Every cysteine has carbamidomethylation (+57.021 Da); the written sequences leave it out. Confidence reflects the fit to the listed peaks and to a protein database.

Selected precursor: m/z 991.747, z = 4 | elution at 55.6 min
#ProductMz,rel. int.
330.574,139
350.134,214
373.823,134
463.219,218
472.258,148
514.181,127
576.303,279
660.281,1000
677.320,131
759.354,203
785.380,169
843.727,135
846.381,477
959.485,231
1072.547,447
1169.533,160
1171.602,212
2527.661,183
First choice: SDFLIIENVGNLVCPSSYNLGAAMNIVLLSVPEGDDK - 90%
Modifications: only the fixed ones
Chemical formula: C174H279N43O58S2
Calculated monoisotopic mass: 3962.9646 Da
Share of listed intensity explained: 64%
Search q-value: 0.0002
Order not shown by the fragments: S1-F3, I6-V27, P32-K37
Assigned peaks: 350.134 [b_3], 463.219 [b_4], 514.181 [PEGDD internal], 576.303 [b_5], 660.281 [y_6], 759.354 [y_7], 846.381 [y_8], 1072.547 [y_10]

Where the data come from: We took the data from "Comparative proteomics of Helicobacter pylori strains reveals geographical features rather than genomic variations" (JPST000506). Bacterial cell lysates digested with trypsin, with phosphopeptide analysis; LC-MS/MS on Q Exactive and TripleTOF 5600 instruments. The proteins underwent trypsin digestion.